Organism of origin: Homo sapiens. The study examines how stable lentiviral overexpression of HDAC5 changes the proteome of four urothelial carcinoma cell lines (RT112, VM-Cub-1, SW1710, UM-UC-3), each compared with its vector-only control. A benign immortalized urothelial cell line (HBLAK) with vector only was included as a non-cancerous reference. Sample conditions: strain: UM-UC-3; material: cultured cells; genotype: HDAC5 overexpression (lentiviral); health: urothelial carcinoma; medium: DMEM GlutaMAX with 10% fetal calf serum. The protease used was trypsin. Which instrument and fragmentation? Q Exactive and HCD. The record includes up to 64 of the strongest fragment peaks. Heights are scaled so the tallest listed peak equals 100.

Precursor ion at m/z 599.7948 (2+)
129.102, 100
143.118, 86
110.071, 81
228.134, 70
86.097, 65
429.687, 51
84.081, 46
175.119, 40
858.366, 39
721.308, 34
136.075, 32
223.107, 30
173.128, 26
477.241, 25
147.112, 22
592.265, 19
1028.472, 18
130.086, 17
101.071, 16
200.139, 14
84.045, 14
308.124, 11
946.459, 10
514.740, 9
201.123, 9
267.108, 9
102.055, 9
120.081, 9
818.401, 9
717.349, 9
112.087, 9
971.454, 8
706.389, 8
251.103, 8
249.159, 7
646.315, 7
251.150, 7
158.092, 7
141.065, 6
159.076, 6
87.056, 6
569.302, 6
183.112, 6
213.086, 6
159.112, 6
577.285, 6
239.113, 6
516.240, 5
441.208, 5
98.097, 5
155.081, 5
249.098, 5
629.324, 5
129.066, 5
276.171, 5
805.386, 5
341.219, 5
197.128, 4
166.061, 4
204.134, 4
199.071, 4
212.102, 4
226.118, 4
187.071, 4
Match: (cam)-LGIHEDSTNR (prob. 0.85) / something unlisted (prob. 0.15)
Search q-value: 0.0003; Species: Homo sapiens; Observed mass: 1197.575 Da; Residues whose order the peaks leave open: S7-N9
What each peak is: 175.119 is y1, 477.241 is y4, 592.265 is y5, 721.308 is y6, 858.366 is y7, 429.687 is y7^2+, 971.454 is y8, 1028.472 is y9, 514.740 is y9^2+, 228.134 is b2, 341.219 is b3, 158.092 is y1-NH3, 143.118 is a1, 200.139 is a2, 239.113 is int. HE-CO, 249.098 is int. HE-H2O, 251.150 is int. IH, 267.108 is int. HE, 84.045 is E-H2O immonium, 86.097 is L/I immonium, 87.056 is N immonium, 102.055 is E immonium, 110.071 is H immonium, 112.087 is R-NH3 immonium